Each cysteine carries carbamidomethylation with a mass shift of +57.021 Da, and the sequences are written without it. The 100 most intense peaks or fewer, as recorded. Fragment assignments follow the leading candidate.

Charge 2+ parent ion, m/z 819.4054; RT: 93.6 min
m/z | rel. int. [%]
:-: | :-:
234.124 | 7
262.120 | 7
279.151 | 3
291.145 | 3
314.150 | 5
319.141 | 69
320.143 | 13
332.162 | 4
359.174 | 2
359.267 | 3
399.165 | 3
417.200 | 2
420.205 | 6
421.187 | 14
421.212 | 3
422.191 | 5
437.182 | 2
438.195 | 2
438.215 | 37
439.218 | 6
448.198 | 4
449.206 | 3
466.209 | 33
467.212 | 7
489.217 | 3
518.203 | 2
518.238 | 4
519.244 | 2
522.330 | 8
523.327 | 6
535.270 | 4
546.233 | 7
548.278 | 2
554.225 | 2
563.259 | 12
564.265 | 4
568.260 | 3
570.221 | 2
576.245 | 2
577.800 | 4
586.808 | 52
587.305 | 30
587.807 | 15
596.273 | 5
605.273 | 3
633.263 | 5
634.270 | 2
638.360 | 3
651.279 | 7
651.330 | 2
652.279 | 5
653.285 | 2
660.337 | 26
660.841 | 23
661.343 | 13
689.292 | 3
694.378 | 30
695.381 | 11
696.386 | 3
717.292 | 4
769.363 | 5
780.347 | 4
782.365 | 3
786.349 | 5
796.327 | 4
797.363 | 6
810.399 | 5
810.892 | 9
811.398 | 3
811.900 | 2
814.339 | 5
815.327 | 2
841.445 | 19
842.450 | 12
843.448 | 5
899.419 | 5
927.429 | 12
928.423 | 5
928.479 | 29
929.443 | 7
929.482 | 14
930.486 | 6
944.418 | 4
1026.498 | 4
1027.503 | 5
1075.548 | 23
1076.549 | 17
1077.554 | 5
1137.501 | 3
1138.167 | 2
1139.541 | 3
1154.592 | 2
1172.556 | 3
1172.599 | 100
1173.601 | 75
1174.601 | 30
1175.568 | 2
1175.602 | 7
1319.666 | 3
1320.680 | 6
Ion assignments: 359.267: y3+; 522.330: y4+; 694.378: y6+; 841.445: y7+; 928.479: y8+; 1075.548: y9+; 1172.599: y10+; 586.808: y10++; 1319.666: y11+; 660.337: y11++; 319.141: b3+; 466.209: b4+; 563.259: b5+; 797.363: b7+; 1154.592: y10-H2O+; 577.800: y10-H2O++; 651.330: y11-H2O++; 448.198: b4-H2O+; 546.233: b5-NH3+; 291.145: a3+; 438.215: a4+; 535.270: a5+; 769.363: a7+; 810.399: precursor-H2O++; 810.892: precursor-NH3++; 234.124: internal FN-CO; 262.120: internal FN; 314.150: internal PFS-H2O; 332.162: internal PFS; 359.174: internal NFP; 449.206: internal GDYI; 651.279: internal PFSFGD; 320.143: b3+ isotope; 439.218: a4+ isotope; 467.212: b4+ isotope; 564.265: b5+ isotope; 587.305: y10++ isotope; 587.807: y10++ 2nd isotope; 652.279: internal PFSFGD isotope; 653.285: internal PFSFGD 2nd isotope; 660.841: y11++ isotope; 661.343: y11++ 2nd isotope; 695.381: y6+ isotope; 696.386: y6+ 2nd isotope; 811.398: precursor-NH3++ isotope; 811.900: precursor-NH3++ 2nd isotope; 842.450: y7+ isotope; 843.448: y7+ 2nd isotope; 929.482: y8+ isotope; 930.486: y8+ 2nd isotope; 1076.549: y9+ isotope; 1077.554: y9+ 2nd isotope; 1173.601: y10+ isotope; 1174.601: y10+ 2nd isotope; 1175.602: y10+ 3rd isotope
Possible identities:
- GFNFPFSFGDYIVK 0.99
Theoretical neutral mass: 1636.7926 Da
Error: +2.2 ppm
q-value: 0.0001
Observed mass: 1636.796 Da
Order not shown by the fragments: G1-N3, G9-D10, I12-K14

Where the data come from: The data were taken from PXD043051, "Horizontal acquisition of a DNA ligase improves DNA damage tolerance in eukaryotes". The sample is from Adineta vaga. Sample conditions: material: whole animal soluble protein extract. Protease for the digest: trypsin. The peptides were measured on timsTOF Pro.